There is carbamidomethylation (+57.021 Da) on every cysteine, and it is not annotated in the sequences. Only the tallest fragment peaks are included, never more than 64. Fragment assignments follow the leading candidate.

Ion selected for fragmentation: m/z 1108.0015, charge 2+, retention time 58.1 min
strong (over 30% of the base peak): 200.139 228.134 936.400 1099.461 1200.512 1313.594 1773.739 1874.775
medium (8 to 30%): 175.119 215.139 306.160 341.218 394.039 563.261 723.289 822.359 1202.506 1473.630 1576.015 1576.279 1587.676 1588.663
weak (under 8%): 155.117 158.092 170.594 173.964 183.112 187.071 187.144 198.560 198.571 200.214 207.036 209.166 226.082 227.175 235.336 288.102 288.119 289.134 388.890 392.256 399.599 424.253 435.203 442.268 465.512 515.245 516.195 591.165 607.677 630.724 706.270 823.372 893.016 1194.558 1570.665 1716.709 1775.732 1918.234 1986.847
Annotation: {"175.119": "y1 +R", "306.160": "y2 +M", "435.203": "y3 +E", "563.261": "y4 +Q", "723.289": "y5 +C", "822.359": "y6 +V", "936.400": "y7 +N", "1099.461": "y8 +Y", "1200.512": "y9 +T", "1313.594": "y10 +I", "1473.630": "y11 +C", "1587.676": "y12 +N", "1716.709": "y13 +E", "1773.739": "y14 +G", "1874.775": "y15 +T", "228.134": "b2 +NI", "341.218": "b3 +L", "442.268": "b4 +T", "158.092": "y1-NH3", "289.134": "y2-NH3", "706.270": "y5-NH3", "1570.665": "y12-NH3", "424.253": "b4-H2O", "200.139": "a2", "187.071": "GE internal", "187.144": "LT-CO internal", "215.139": "LT internal", "227.175": "IL internal", "288.119": "TGE internal"}
Peptide matches:
- NILTGENCITYNVCQEMR (confidence 99%)
PTMs: only the fixed ones; Bonds covered: 16 of 17; Protein match: CLASP_N domain-containing protein (A0A3Q0KPP7); Location: 400-417

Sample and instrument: Sample source (organism): Schistosoma mansoni. Sample conditions: material: esophageal fragment; time: adult, 45 days after mouse infection. The protease used was trypsin.